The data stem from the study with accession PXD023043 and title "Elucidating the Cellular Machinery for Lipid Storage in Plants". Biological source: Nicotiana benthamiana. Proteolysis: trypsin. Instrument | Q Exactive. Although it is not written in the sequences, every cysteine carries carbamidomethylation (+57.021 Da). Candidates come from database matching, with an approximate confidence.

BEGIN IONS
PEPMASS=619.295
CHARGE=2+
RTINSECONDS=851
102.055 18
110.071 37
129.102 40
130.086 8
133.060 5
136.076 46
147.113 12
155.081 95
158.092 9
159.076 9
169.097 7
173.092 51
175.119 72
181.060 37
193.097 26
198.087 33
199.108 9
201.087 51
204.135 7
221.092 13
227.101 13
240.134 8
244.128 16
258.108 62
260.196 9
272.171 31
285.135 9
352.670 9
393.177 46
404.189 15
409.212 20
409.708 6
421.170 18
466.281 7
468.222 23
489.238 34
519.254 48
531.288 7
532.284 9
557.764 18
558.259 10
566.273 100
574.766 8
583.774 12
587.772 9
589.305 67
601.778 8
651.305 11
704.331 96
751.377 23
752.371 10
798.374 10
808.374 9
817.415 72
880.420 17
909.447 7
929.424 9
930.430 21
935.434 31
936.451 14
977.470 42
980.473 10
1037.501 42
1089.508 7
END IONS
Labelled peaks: 175.119 [y1], 404.189 [y3], 532.284 [y4], 589.305 [y5], 704.331 [y6], 352.670 [y6^2], 817.415 [y7], 409.212 [y7^2], 980.473 [y8], 1037.501 [y9], 519.254 [y9^2], 583.774 [y10^2], 201.087 [b2], 258.108 [b3], 421.170 [b4], 158.092 [y1-17], 574.766 [y10-18^2], 930.430 [b9-18], 173.092 [a2], 393.177 [a4], 193.097 [int. GY-28], 221.092 [int. GY], 102.055 [E immonium], 136.076 [Y immonium]
Assignment: AEGYIDGKNDR, 0.99
Mods: none
Theoretical neutral mass: 1236.5735 Da
Matched intensity: 51%